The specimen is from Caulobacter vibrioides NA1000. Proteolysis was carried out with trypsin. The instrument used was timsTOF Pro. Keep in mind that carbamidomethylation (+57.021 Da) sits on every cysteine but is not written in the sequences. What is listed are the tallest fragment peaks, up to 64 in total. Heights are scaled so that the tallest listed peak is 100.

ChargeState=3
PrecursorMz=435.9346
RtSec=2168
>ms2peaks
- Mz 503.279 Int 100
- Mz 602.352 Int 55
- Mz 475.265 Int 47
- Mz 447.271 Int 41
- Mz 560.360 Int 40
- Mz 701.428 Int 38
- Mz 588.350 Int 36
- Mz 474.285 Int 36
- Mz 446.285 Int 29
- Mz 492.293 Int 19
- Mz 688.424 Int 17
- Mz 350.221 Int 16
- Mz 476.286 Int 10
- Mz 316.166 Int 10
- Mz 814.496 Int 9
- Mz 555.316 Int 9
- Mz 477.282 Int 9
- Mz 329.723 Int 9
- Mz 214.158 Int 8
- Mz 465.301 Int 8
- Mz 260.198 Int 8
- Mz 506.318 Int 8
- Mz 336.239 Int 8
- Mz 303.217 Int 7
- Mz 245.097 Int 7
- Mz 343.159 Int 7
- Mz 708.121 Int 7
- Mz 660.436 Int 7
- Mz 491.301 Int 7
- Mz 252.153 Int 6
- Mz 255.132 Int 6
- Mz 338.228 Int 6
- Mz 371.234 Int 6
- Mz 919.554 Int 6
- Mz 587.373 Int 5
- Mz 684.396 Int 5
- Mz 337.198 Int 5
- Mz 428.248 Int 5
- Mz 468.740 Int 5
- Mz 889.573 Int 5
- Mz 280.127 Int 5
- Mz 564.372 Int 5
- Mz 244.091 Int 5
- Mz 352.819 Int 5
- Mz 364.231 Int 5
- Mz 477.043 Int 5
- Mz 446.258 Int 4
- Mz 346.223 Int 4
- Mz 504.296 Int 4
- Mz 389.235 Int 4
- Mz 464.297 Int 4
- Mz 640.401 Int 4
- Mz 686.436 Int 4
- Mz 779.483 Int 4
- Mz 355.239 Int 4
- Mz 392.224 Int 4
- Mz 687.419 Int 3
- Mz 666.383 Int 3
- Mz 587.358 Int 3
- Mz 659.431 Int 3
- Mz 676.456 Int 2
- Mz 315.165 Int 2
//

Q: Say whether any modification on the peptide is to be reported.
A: Negative.

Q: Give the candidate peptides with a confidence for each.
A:
- QLLHIVVGGELK - 0.99

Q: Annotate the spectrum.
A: 260.20 is y2, 389.24 is y3, 446.26 is y4, 503.28 is y5, 602.35 is y6, 701.43 is y7, 814.50 is y8, 476.29 is y9^2, 355.24 is b3, 492.29 is b4, 371.23 is y3-18, 428.25 is y4-18, 684.40 is y7-17, 474.29 is b4-18, 475.27 is b4-17, 587.37 is b5-18, 588.35 is b5-17, 686.44 is b6-18, 687.42 is b6-17, 214.16 is a2, 464.30 is a4, 244.09 is internal GGE, 343.16 is internal VGGE, 350.22 is internal HIV

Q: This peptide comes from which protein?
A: Inositol monophosphatase (CCNA_00309, A0A0H3C6H7), residues 8 to 19.

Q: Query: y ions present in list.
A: y2, y3, y4, y5, y6, y7, y8 and y9.

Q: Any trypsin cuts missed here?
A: There are none.